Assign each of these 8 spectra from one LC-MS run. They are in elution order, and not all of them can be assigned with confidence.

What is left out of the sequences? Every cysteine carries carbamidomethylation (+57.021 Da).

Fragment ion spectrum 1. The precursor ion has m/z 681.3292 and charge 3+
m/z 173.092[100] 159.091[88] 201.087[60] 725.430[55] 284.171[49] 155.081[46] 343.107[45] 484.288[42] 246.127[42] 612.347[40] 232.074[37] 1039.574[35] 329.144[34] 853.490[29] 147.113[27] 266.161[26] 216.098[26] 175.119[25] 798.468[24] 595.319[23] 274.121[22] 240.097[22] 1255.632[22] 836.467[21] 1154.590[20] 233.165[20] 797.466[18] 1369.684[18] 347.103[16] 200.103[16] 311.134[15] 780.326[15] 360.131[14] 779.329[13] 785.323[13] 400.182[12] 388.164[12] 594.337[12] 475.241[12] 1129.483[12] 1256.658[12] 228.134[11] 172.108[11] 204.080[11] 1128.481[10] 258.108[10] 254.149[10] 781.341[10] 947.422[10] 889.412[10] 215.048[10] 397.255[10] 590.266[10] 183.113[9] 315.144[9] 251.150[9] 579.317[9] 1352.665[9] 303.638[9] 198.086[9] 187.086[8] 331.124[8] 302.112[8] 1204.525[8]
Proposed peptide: AEQACLNTDWQIQSLHK
Probability correct: 0.99
Calculated monoisotopic mass: 2040.9687 Da; Source protein: TBC1 domain family member 31 (TBC1D31, Q96DN5)
Matched peaks:
m/z 147.113: y(1)
m/z 159.091: immonium W
m/z 172.108: QA-CO internal
m/z 173.092: a(2)
m/z 198.086: NT-H2O internal
m/z 200.103: QA internal
m/z 201.087: b(2)
m/z 204.080: AC-CO internal
m/z 216.098: NT internal
m/z 228.134: LN internal
m/z 232.074: AC internal
m/z 240.097: EQ-H2O internal
m/z 246.127: CL-CO internal
m/z 251.150: LH internal
m/z 258.108: EQ internal
m/z 266.161: y(2)-H2O
m/z 274.121: CL internal
m/z 284.171: y(2)
m/z 302.112: DW internal
m/z 311.134: b(3)-H2O
m/z 315.144: WQ internal
m/z 329.144: b(3)
m/z 331.124: NTD internal
m/z 360.131: QAC internal
m/z 388.164: CLN internal
m/z 397.255: y(3)
m/z 400.182: b(4)
m/z 484.288: y(4)
m/z 594.337: y(5)-H2O
m/z 595.319: y(5)-NH3
m/z 612.347: y(5)
m/z 725.430: y(6)
m/z 836.467: y(7)-NH3
m/z 853.490: y(7)
m/z 1039.574: y(8)
m/z 1154.590: y(9)
m/z 1255.632: y(10)
m/z 1352.665: y(11)-NH3
m/z 1369.684: y(11)

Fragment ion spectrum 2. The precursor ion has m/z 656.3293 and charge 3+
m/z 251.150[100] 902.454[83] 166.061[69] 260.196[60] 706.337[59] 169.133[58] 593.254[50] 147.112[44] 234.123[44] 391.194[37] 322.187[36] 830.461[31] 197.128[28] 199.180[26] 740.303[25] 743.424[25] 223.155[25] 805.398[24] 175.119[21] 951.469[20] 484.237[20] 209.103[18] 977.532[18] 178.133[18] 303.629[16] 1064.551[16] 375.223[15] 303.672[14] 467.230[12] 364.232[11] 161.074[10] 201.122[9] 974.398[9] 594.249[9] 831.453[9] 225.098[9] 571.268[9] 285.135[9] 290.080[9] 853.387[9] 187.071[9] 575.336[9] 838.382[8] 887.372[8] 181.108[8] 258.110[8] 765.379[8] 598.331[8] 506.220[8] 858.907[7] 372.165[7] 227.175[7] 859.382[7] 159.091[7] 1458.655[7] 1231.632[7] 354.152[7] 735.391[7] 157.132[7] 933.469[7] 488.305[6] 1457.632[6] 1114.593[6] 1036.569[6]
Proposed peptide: IHALCEEHFSPASLDLK
Probability correct: 0.99
Calculated monoisotopic mass: 1965.9618 Da; Source protein: Endoribonuclease Dicer (DICER1, Q9UPY3)
Matched peaks:
m/z 147.112: y(1)
m/z 223.155: a(2)
m/z 251.150: b(2)
m/z 260.196: y(2)
m/z 322.187: b(3)
m/z 372.165: HFS internal
m/z 375.223: y(3)
m/z 484.237: PASLD internal
m/z 488.305: y(4)
m/z 575.336: y(5)
m/z 706.337: b(6)-H2O
m/z 743.424: y(7)
m/z 830.461: y(8)
m/z 853.387: b(7)
m/z 858.907: y(15)++
m/z 977.532: y(9)
m/z 1114.593: y(10)
Apparently also in the isolation window: LLHSFHSELPVLSDSER (3+), giving y(1) 175.119, b(2) 227.175, b(3) 364.232, y(3) 391.194, y(4) 506.220, y(5) 593.254, b(5) 598.331, b(6) 735.391, y(7) 805.398, y(8) 902.454, b(8) 951.469, b(9) 1064.551

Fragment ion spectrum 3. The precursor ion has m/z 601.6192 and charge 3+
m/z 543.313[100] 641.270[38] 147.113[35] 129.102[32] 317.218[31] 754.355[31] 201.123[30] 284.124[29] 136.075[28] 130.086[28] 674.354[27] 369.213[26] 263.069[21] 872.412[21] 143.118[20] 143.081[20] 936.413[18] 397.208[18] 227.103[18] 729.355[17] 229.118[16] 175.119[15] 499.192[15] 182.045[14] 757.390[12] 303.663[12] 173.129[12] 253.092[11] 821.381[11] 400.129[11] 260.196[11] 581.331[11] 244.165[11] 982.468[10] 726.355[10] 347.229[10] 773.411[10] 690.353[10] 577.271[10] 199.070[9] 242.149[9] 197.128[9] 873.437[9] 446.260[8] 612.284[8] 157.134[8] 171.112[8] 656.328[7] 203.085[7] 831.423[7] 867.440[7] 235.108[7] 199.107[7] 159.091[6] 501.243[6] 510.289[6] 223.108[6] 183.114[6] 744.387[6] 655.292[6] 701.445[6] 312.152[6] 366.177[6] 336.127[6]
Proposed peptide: AAVM(+15.99)HDILDM(+15.99)MPEGIK
Probability correct: 0.70
Close rivals: AAVM(+15.99)HDILDMM(+15.99)PEGIK (prob. 0.30)
Positional isomers that this scan does not fully resolve.
Source protein: Pre-mRNA-processing-splicing factor 8 (PRPF8, Q6P2Q9)
Matched peaks under the best match:
m/z 129.102: y(1)-H2O
m/z 130.086: y(1)-NH3
m/z 143.081: b(2)
m/z 147.113: y(1)
m/z 242.149: b(3)
m/z 260.196: y(2)
m/z 284.124: PEG internal
m/z 317.218: y(3)
m/z 366.177: HDI internal
m/z 397.208: PEGI internal
m/z 400.129: M(+15.99)HD internal
m/z 446.260: y(4)
m/z 499.192: VM(+15.99)HD internal
m/z 543.313: y(5)
m/z 577.271: b(6)-CH4SO
m/z 641.270: b(6)
m/z 674.354: y(6)
m/z 690.353: b(7)-CH4SO
m/z 726.355: a(7)
m/z 754.355: b(7)
m/z 757.390: y(7)-CH4SO
m/z 821.381: y(7)
m/z 867.440: b(8)
m/z 872.412: y(8)-CH4SO
m/z 936.413: y(8)
m/z 982.468: b(9)

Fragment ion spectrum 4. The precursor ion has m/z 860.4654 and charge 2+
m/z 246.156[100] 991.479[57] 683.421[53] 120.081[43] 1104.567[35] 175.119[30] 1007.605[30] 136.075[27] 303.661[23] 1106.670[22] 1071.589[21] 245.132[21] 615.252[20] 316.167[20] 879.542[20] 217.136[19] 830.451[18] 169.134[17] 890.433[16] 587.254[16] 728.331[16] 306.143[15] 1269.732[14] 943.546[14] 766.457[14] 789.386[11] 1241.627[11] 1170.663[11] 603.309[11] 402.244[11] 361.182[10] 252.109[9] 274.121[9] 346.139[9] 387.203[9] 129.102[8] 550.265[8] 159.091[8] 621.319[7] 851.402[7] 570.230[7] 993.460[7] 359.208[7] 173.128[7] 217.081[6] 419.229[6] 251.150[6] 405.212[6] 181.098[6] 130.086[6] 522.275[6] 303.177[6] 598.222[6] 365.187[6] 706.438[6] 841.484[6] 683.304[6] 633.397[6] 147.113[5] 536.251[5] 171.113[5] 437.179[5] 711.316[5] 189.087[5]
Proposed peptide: LMAAYVQLM(+15.99)PALVQR
Probability correct: 0.99
Calculated monoisotopic mass: 1718.9212 Da; Source protein: Mitochondrial import inner membrane translocase subunit Tim10 B (TIMM10B, Q9Y5J6)
Matched peaks:
m/z 136.075: immonium Y
m/z 175.119: y(1)
m/z 217.136: a(2)
m/z 245.132: b(2)
m/z 274.121: MAA internal
m/z 303.177: y(2)
m/z 306.143: AAY internal
m/z 316.167: b(3)
m/z 359.208: a(4)
m/z 387.203: b(4)
m/z 402.244: y(3)
m/z 405.212: AAYV internal
m/z 522.275: a(5)
m/z 550.265: b(5)
m/z 683.421: y(6)
m/z 766.457: y(7)-CH4SO
m/z 830.451: y(7)
m/z 879.542: y(8)-CH4SO
m/z 943.546: y(8)
m/z 1071.589: y(9)
m/z 1106.670: y(10)-CH4SO
m/z 1170.663: y(10)
m/z 1269.732: y(11)-CH4SO
Apparently also in the isolation window: DTFNHLTTWLEDAR (2+), giving b(2) 217.081, y(2) 246.156, y(3) 361.182, y(5) 603.309, b(5) 615.252, b(6) 728.331, y(6) 789.386, y(7) 890.433, y(8) 991.479, y(9) 1104.567, y(10) 1241.627

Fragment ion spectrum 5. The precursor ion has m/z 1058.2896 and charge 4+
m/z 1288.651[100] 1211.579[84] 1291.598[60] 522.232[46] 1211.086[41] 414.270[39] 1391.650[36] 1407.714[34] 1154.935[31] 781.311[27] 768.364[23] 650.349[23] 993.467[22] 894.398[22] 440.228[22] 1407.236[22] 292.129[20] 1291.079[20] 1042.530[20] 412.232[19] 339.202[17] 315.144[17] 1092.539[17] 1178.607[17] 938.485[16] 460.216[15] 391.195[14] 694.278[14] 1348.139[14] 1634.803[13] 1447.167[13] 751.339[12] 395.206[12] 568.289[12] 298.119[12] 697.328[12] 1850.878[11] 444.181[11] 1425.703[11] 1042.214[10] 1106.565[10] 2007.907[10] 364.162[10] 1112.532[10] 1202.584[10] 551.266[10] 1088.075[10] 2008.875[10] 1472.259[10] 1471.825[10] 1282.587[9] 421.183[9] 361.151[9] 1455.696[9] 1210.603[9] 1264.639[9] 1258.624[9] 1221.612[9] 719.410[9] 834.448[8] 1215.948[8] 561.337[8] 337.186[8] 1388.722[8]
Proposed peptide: GPVWQEAPQLPVDPHRDTILNAIEQHPVVVISGDTGCGK
Probability correct: 0.90
Calculated monoisotopic mass: 4229.1328 Da; Source protein: ATP-dependent RNA helicase DHX30 (DHX30, Q7L2E3)
Matched peaks:
m/z 315.144: WQ internal
m/z 339.202: PQL internal
m/z 364.162: y(3)
m/z 412.232: a(4)
m/z 421.183: y(4)
m/z 440.228: b(4)
m/z 522.232: y(5)
m/z 551.266: b(5)-NH3
m/z 568.289: b(5)
m/z 650.349: PQLPVD internal
m/z 694.278: y(7)
m/z 697.328: b(6)
m/z 751.339: b(7)-NH3
m/z 768.364: b(7)
m/z 781.311: y(8)
m/z 894.398: y(9)
m/z 938.485: y(26)+++
m/z 993.467: b(9)
m/z 1042.214: y(29)+++
m/z 1092.539: y(11)
m/z 1106.565: b(10)
m/z 1154.935: y(32)+++
m/z 1178.607: y(33)+++
m/z 1221.612: y(34)+++
m/z 1288.651: y(13)
m/z 1407.236: y(26)++
m/z 1407.714: y(14)-H2O
m/z 1425.703: y(14)
m/z 1634.803: b(15)-NH3

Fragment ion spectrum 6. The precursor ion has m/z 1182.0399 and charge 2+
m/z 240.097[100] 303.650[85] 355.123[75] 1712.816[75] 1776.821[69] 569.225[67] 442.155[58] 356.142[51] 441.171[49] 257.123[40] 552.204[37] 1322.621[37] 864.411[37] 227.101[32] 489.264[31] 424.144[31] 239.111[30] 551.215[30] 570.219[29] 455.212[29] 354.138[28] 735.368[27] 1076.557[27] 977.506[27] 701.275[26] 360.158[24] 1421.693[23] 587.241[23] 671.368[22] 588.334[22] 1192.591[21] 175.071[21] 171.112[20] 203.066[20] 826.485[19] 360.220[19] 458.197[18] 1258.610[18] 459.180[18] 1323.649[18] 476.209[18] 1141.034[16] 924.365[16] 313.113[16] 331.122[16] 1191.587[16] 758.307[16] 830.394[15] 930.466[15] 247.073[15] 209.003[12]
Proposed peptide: QQDSQPEEVMDVLEM(+15.99)VENVK
Probability correct: 0.99
Calculated monoisotopic mass: 2362.0668 Da; Source protein: Pinin (PNN, Q9H307)
Matched peaks:
m/z 175.071: DS-CO internal
m/z 203.066: DS internal
m/z 227.101: PE internal
m/z 239.111: b(2)-H2O
m/z 240.097: b(2)-NH3
m/z 247.073: MD internal
m/z 257.123: b(2)
m/z 313.113: QDS-H2O internal
m/z 331.122: QDS internal
m/z 354.138: b(3)-H2O
m/z 355.123: b(3)-NH3
m/z 356.142: PEE internal
m/z 360.158: EVM internal
m/z 360.220: y(3)
m/z 441.171: b(4)-H2O
m/z 442.155: b(4)-NH3
m/z 455.212: PEEV internal
m/z 459.180: b(4)
m/z 489.264: y(4)
m/z 569.225: b(5)-H2O
m/z 570.219: b(5)-NH3
m/z 587.241: b(5)
m/z 588.334: y(5)
m/z 671.368: y(6)-CH4SO
m/z 701.275: PEEVMD internal
m/z 735.368: y(6)
m/z 864.411: y(7)
m/z 924.365: b(8)-H2O
m/z 977.506: y(8)
m/z 1076.557: y(9)
m/z 1191.587: y(10)
m/z 1192.591: y(10) M+1
m/z 1322.621: y(11)
m/z 1421.693: y(12)
m/z 1776.821: y(15)

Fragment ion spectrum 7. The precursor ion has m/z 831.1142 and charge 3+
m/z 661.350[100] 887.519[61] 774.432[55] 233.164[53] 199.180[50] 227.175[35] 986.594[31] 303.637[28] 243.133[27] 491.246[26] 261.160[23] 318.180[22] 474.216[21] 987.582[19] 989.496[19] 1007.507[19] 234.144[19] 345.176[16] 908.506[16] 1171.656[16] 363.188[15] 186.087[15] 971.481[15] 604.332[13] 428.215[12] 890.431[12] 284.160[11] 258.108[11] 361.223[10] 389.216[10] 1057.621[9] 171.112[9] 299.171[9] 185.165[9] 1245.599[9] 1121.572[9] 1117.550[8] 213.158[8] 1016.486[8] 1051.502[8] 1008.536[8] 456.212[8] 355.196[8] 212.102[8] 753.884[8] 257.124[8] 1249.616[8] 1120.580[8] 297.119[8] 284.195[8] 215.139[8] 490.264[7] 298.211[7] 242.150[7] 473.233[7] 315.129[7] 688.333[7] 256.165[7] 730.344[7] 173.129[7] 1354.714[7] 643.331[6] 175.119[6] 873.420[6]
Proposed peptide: FLGATTDTTVLEANAVLLGIQESK
Probability correct: 0.99
Calculated monoisotopic mass: 2490.3217 Da; Source protein: Small ribosomal subunit protein bS1m (MRPS28, Q9Y2Q9)
Matched peaks:
m/z 171.112: LG internal
m/z 185.165: VL-CO internal
m/z 186.087: AN internal
m/z 199.180: LL-CO internal
m/z 213.158: VL internal
m/z 215.139: LE-CO internal
m/z 227.175: LL internal
m/z 233.164: a(2)
m/z 234.144: y(2)
m/z 242.150: IQ internal
m/z 243.133: LE internal
m/z 257.124: ANA internal
m/z 258.108: QE internal
m/z 261.160: b(2)
m/z 284.195: AVL internal
m/z 297.119: EAN-H2O internal
m/z 299.171: GIQ internal
m/z 315.129: EAN internal
m/z 318.180: b(3)
m/z 345.176: y(3)-H2O
m/z 361.223: a(4)
m/z 363.188: y(3)
m/z 389.216: b(4)
m/z 428.215: LEAN internal
m/z 473.233: y(4)-H2O
m/z 474.216: y(4)-NH3
m/z 490.264: b(5)
m/z 491.246: y(4)
m/z 604.332: y(5)
m/z 643.331: y(6)-H2O
m/z 661.350: y(6)
m/z 688.333: b(7)-H2O
m/z 774.432: y(7)
m/z 887.519: y(8)
m/z 890.431: b(9)-H2O
m/z 986.594: y(9)
m/z 989.496: b(10)-H2O
m/z 1007.507: b(10)
m/z 1057.621: y(10)
m/z 1120.580: b(11)
m/z 1171.656: y(11)
m/z 1249.616: b(12)
m/z 1354.714: y(13)-NH3

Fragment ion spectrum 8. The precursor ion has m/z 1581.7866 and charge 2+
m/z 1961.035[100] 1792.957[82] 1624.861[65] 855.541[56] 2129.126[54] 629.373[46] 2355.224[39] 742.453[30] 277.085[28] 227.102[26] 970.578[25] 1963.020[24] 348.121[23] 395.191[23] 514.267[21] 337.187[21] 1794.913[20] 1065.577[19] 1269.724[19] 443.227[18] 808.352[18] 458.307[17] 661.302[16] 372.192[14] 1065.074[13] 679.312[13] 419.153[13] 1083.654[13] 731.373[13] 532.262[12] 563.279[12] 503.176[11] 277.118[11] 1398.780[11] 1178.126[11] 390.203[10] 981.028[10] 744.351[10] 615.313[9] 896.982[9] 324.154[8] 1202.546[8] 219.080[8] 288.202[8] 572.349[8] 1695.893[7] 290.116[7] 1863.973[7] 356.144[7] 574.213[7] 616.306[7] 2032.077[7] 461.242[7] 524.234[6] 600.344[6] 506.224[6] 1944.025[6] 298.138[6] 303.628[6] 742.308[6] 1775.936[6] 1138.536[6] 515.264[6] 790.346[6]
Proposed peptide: EFLAAM(+15.99)EPEPAPAPAPEEWLDILGNGLLR
Probability correct: 0.99
Calculated monoisotopic mass: 3161.5743 Da; Source protein: Peptidyl-prolyl cis-trans isomerase FKBP8 (FKBP8, Q14318)
Matched peaks:
m/z 219.080: AM(+15.99) internal
m/z 227.102: EP internal
m/z 277.085: M(+15.99)E internal
m/z 277.118: b(2)
m/z 288.202: y(2)
m/z 290.116: AAM(+15.99) internal
m/z 298.138: EPA internal
m/z 324.154: PEP internal
m/z 337.187: PAPA internal
m/z 348.121: AM(+15.99)E internal
m/z 356.144: EPE internal
m/z 372.192: b(3)-H2O
m/z 390.203: b(3)
m/z 395.191: PEPA internal
m/z 443.227: b(4)-H2O
m/z 458.307: y(4)
m/z 461.242: b(4)
m/z 503.176: M(+15.99)EPE internal
m/z 514.267: b(5)-H2O
m/z 524.234: PAPEE internal
m/z 563.279: PEPAPA internal
m/z 572.349: y(5)
m/z 615.313: b(6)-CH4SO
m/z 629.373: y(6)
m/z 661.302: b(6)-H2O
m/z 679.312: b(6)
m/z 742.453: y(7)
m/z 744.351: b(7)-CH4SO
m/z 790.346: b(7)-H2O
m/z 808.352: b(7)
m/z 855.541: y(8)
m/z 896.982: y(16)++
m/z 970.578: y(9)
m/z 981.028: y(18)++
m/z 1065.074: y(20)++
m/z 1065.577: y(20)++ M+1
m/z 1083.654: y(10)
m/z 1138.536: b(11)-CH4SO
m/z 1178.126: y(22)++
m/z 1202.546: b(11)
m/z 1269.724: y(11)
m/z 1398.780: y(12)
m/z 1624.861: y(14)
m/z 1695.893: y(15)
m/z 1775.936: y(16)-NH3
m/z 1792.957: y(16)
m/z 1863.973: y(17)
m/z 1944.025: y(18)-NH3
m/z 1961.035: y(18)
m/z 2032.077: y(19)
m/z 2129.126: y(20)
m/z 2355.224: y(22)

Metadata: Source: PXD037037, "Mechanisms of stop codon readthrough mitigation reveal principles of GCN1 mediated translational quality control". The study covers Caenorhabditis elegans and Homo sapiens. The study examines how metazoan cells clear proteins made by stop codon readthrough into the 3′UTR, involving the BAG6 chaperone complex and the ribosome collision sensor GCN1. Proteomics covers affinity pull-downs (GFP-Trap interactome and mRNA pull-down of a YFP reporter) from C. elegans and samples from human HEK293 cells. Enzyme used for proteolysis: trypsin. Tandem mass spectra were obtained on Q Exactive HF by means of HCD fragmentation.